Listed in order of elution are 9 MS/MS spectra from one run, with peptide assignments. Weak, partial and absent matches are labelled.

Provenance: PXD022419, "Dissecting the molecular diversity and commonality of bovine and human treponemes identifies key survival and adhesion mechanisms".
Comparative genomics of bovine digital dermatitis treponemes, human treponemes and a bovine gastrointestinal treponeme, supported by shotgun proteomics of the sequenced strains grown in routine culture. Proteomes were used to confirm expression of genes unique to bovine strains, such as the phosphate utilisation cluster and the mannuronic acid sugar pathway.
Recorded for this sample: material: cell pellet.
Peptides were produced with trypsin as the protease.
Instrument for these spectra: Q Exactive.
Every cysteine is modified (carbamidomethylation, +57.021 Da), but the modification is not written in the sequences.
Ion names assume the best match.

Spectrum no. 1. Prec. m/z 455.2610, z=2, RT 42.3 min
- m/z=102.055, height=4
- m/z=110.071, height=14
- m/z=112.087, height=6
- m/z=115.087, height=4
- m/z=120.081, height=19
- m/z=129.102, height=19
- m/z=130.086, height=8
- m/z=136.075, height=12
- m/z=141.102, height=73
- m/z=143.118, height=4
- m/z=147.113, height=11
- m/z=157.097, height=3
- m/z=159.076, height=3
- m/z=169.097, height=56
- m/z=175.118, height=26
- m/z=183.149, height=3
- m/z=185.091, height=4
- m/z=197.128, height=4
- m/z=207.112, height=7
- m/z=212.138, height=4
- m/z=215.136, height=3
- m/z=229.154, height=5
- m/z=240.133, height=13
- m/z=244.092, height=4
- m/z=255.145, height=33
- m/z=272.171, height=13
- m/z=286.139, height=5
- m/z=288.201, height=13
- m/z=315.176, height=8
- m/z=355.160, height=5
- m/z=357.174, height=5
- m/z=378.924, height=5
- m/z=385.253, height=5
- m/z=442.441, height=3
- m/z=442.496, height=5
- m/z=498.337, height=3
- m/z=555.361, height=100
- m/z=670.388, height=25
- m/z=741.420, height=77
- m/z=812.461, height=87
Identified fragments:
  175.118 y1
  272.171 y2
  385.253 y3
  498.337 y4
  555.361 y5
  670.388 y6
  741.420 y7
  812.461 y8
  169.097 b2
  240.133 b3
  355.160 b4
  255.145 y2-NH3
  141.102 a2
  212.138 a3
  244.092 internal ADG
  286.139 internal DGL
  357.174 internal ADGL
  112.087 R-NH3 immonium
Assignment: PAADGLLPR 99%
Theoretical neutral mass: 908.5080 Da
Precursor error: -0.6 ppm
Cleavage: one end was not made by the enzyme
Residues the ladder does not order: none

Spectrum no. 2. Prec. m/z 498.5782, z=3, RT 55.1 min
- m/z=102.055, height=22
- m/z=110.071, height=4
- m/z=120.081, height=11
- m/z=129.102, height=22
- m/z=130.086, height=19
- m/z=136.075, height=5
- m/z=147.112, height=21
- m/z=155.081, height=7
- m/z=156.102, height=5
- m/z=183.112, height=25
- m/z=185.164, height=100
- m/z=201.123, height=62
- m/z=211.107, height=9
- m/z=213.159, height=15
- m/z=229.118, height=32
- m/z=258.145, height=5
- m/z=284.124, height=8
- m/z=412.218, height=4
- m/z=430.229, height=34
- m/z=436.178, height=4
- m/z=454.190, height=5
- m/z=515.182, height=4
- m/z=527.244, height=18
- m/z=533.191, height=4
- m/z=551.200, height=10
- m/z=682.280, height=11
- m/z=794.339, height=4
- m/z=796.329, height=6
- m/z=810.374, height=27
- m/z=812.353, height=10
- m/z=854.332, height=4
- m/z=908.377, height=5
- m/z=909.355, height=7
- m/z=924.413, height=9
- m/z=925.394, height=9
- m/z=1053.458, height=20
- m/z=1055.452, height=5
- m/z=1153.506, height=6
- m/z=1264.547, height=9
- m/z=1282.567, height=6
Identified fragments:
  147.112 y1
  810.374 y7
  924.413 y8
  1053.458 y9
  213.159 b2
  129.102 y1-H2O
  130.086 y1-NH3
  1264.547 y11-NH3
  185.164 a2
  155.081 internal PG
  201.123 internal VE-CO
  211.107 internal VE-H2O
  229.118 internal VE
  102.055 E immonium
  120.081 F immonium
Assignment: LVEVENPFNPGEK and a sodium ion in place of a proton (+21.982 Da), position not fixed by the fragments 40%

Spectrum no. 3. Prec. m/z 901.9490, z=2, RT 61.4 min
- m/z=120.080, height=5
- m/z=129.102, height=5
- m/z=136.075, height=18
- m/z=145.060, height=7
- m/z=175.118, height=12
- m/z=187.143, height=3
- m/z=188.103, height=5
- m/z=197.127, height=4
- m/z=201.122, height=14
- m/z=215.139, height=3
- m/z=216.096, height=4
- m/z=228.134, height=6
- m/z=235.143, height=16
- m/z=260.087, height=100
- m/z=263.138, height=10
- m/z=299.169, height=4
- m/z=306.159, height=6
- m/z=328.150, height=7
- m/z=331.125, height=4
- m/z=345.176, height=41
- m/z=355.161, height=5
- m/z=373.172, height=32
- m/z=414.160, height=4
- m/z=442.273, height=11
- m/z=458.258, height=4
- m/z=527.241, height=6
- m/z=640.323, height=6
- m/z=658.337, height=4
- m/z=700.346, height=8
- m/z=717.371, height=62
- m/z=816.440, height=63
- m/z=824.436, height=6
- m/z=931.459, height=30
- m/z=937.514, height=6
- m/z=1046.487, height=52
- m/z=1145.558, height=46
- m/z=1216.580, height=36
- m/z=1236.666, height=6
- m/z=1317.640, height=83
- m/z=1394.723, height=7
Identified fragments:
  175.118 y1
  306.159 y2
  717.371 y6
  816.440 y7
  931.459 y8
  1046.487 y9
  1145.558 y10
  1216.580 y11
  1317.640 y12
  145.060 b2
  260.087 b3
  373.172 b4
  658.337 b7
  700.346 y6-NH3
  355.161 b4-H2O
  640.323 b7-H2O
  345.176 a4
  187.143 internal IT-CO
  188.103 internal TN-CO
  197.127 internal VP
  201.122 internal VT
  215.139 internal IT
  216.096 internal TN
Assignment: SGDIITAVN[+0.9840]DVPVTNMR 99%
Theoretical neutral mass: 1801.8880 Da
Precursor error: -2.5 ppm
Residues the ladder does not order: S1-G2, P12-N15

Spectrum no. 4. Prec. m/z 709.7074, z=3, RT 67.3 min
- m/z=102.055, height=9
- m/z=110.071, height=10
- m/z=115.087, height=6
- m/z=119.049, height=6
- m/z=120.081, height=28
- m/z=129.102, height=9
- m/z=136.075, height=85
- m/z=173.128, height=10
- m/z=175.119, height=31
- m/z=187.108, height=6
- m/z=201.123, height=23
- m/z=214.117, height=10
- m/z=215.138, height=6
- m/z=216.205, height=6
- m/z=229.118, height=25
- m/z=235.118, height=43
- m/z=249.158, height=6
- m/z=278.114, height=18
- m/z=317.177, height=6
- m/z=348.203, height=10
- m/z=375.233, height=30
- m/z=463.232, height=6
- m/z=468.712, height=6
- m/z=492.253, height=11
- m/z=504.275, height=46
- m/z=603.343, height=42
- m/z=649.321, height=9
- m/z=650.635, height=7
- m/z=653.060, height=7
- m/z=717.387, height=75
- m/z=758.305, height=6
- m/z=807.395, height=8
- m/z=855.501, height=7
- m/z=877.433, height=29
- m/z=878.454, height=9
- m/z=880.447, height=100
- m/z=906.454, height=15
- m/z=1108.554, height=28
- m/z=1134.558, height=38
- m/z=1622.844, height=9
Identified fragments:
  175.119 y1
  375.233 y3
  504.275 y4
  603.343 y5
  717.387 y6
  880.447 y7
  1108.554 y9
  492.253 b5
  807.395 b8
  906.454 b9
  878.454 y15-NH3²⁺
  173.128 internal SI-CO
  187.108 internal SV
  201.123 internal SI
  214.117 internal NV
  229.118 internal IN[+0.9840]
  235.118 internal PH
  278.114 internal YN
  348.203 internal IPH
  102.055 E immonium
  110.071 H immonium
  136.075 Y immonium
Assignment: GSIPHIN[+0.9840]SVIDIYNVESLR 95%
Theoretical neutral mass: 2126.1008 Da
Precursor error: -0.2 ppm
Residues the ladder does not order: G1-H5, I6-S8, D11-I12, S17-L18

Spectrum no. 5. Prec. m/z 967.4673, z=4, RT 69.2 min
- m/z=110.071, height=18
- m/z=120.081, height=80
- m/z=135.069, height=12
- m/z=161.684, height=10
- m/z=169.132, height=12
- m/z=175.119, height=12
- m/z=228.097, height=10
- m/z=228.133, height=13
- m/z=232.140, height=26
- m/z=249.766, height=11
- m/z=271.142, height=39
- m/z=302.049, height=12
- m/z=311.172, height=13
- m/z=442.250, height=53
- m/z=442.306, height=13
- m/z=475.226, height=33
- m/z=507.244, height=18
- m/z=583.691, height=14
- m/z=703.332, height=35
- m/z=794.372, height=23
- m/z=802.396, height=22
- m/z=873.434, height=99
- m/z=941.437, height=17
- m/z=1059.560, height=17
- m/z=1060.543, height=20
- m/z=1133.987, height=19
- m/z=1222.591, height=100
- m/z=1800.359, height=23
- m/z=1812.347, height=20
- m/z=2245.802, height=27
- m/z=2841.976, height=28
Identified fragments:
  175.119 y1
  232.140 y2
  475.226 y4
  703.332 y6
  802.396 y7
  873.434 y8
  1059.560 y10
  1222.591 y11
  794.372 b8
  941.437 b9
  110.071 H immonium
  120.081 F immonium
Assignment: GVHSANDIFASGTAVSGNSFPVNENGIYSVAVLDNEGR at M+2 85%
Theoretical neutral mass: 3863.8351 Da
Residues the ladder does not order: G1-I8, A10-I27, S29-V30, L33-D34, N35-E36

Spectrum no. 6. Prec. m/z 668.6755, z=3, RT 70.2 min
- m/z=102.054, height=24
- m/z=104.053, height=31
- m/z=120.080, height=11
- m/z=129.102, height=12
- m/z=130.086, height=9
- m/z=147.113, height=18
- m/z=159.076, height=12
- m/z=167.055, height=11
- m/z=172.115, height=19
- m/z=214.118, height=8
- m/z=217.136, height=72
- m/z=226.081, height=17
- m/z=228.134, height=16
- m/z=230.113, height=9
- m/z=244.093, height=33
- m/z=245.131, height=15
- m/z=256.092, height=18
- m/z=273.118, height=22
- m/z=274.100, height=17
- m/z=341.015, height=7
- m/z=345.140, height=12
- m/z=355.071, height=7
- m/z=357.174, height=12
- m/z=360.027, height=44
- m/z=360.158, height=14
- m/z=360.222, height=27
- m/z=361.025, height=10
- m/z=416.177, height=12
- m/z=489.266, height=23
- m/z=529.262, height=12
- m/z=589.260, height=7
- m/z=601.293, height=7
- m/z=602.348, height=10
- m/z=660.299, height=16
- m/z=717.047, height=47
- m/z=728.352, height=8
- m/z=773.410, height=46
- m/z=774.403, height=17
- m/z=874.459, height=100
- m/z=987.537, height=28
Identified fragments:
  147.113 y1
  360.222 y3
  489.266 y4
  602.348 y5
  773.410 y7
  874.459 y8
  987.537 y9
  245.131 b2
  360.158 b3
  589.260 b6
  660.299 b7
  129.102 y1-H2O
  130.086 y1-NH3
  217.136 a2
  159.076 internal SA
  214.118 internal NV
  228.134 internal NI
  230.113 internal SAA
  244.093 internal N[+0.9840]Q
  256.092 internal DSA-H2O
  273.118 internal TGN
  274.100 internal DSA
  345.140 internal DSAA
  357.174 internal LN[+0.9840]Q
  102.054 E immonium
  104.053 M immonium
Assignment: MLDSAAALN[+0.9840]QITGNIENVK at M+1 75% / MLDSAAALNQ[+0.9840]ITGNIENVK at M+1 15%

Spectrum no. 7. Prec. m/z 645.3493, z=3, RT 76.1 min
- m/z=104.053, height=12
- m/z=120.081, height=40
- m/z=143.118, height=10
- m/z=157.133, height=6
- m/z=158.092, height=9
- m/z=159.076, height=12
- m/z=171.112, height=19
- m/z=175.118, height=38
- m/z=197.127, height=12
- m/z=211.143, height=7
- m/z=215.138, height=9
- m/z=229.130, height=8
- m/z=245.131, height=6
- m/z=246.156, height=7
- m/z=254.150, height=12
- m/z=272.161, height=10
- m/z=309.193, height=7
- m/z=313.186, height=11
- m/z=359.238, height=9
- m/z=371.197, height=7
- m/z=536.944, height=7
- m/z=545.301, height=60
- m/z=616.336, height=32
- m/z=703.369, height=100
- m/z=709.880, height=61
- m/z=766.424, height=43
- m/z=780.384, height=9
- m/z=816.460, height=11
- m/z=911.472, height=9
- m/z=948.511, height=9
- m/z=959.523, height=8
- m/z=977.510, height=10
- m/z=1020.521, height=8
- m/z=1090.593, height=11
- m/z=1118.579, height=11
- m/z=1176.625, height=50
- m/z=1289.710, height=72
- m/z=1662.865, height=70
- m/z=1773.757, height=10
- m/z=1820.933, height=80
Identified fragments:
  175.118 y1
  246.156 y2
  359.238 y3
  545.301 y5
  616.336 y6
  703.369 y7
  816.460 y8
  709.880 y14²⁺
  766.424 y15²⁺
  1662.865 y16
  1820.933 y18
  171.112 b2
  272.161 b3
  780.384 b7
  1118.579 b11
  158.092 y1-NH3
  229.130 y2-NH3
  254.150 b3-H2O
  143.118 a2
  1090.593 a11
  159.076 internal GT
  197.127 internal PV
  211.143 internal LP
  245.131 internal MI
  104.053 M immonium
Assignment: IGTMIELPVAALSAGEIAR + a sodium ion in place of a proton (+21.982 Da) (site open) 90%

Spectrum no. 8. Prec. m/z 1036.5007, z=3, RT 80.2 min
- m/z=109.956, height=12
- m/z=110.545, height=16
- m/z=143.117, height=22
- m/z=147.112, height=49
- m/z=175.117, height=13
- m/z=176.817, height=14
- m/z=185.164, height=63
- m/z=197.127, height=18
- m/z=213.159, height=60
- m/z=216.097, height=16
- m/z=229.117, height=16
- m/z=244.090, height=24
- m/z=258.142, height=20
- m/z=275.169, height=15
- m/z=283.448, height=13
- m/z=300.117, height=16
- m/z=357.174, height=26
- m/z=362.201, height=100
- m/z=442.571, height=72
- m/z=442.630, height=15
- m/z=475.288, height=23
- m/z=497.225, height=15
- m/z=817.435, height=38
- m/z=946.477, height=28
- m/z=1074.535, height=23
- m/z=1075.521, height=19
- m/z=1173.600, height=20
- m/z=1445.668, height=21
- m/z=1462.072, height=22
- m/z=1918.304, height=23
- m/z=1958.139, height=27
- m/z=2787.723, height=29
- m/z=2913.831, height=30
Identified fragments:
  147.112 y1
  275.169 y2
  362.201 y3
  475.288 y4
  817.435 y7
  946.477 y8
  1074.535 y9
  1173.600 y10
  213.159 b2
  258.142 y2-NH3
  185.164 a2
  216.097 internal SQ
  229.117 internal EV
  244.090 internal NE
  357.174 internal VQE
Assignment: VITESMN[+0.9840]EMASGAVQISNAVQEVNEISQK 40% / VITESMNEMASGAVQISN[+0.9840]AVQEVNEISQK 30% / VITESMNEMASGAVQ[+0.9840]ISNAVQEVNEISQK 15% / VITESMNEMASGAVQISNAVQEVNEISQK at M+1 5%
A deamidated peptide is hard to tell from a heavier isotope of the unmodified one.

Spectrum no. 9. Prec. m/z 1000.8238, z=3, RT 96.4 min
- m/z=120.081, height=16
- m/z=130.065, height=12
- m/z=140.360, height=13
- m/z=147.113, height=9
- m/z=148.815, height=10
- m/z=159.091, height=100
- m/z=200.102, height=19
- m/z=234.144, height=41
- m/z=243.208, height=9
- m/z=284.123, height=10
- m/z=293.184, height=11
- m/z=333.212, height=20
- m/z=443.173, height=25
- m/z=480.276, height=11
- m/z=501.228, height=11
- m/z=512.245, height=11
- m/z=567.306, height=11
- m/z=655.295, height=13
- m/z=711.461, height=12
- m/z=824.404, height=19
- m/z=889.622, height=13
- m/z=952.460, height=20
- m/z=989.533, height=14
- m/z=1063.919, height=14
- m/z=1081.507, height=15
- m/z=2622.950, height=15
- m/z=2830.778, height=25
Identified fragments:
  147.113 y1
  234.144 y2
  333.212 y3
  480.276 y4
  567.306 y5
  824.404 y8
  952.460 y9
  1081.507 y10
  501.228 b5
  284.123 b3-H2O
  655.295 b7-H2O
  200.102 internal AQ
  120.081 F immonium
  159.091 W immonium
Assignment: ETAAQTAAAQITDISWM[+15.9949]IEQADASFVSK at M+1 90%
Theoretical neutral mass: 2998.4230 Da
Residues the ladder does not order: E1-Q5, T6-I18, A21-A23